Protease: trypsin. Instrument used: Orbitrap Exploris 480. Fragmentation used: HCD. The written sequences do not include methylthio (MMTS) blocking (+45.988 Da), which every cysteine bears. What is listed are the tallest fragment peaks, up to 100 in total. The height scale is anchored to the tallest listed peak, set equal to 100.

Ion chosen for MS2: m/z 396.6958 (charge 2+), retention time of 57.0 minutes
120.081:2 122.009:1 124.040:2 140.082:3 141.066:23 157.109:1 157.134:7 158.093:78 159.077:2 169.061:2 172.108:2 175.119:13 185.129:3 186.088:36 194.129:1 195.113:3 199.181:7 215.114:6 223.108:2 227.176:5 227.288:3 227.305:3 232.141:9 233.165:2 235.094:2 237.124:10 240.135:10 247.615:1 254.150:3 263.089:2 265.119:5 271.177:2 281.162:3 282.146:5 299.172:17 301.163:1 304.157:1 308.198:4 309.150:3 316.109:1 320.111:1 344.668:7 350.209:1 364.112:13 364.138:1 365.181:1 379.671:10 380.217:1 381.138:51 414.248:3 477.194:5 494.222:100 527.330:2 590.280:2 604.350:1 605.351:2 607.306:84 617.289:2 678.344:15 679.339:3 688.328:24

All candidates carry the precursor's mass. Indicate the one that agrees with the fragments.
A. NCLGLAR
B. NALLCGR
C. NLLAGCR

It is B, NALLCGR.

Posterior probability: 0.99
Ion assignments:
157.109 → y1-H2O
157.134 → internal AL-CO
158.093 → a2
169.061 → b2-NH3
175.119 → y1
185.129 → internal AL
186.088 → b2
199.181 → internal LL-CO
215.114 → y2-NH3
227.176 → internal LL
232.141 → y2
235.094 → internal LC-CO
247.615 → y4++
263.089 → internal LC
271.177 → a3
281.162 → b3-H2O
282.146 → b3-NH3
299.172 → b3
304.157 → y5++
320.111 → internal LCG
364.112 → y3-NH3
381.138 → y3
477.194 → y4-NH3
494.222 → y4
590.280 → y5-NH3
607.306 → y5
678.344 → y6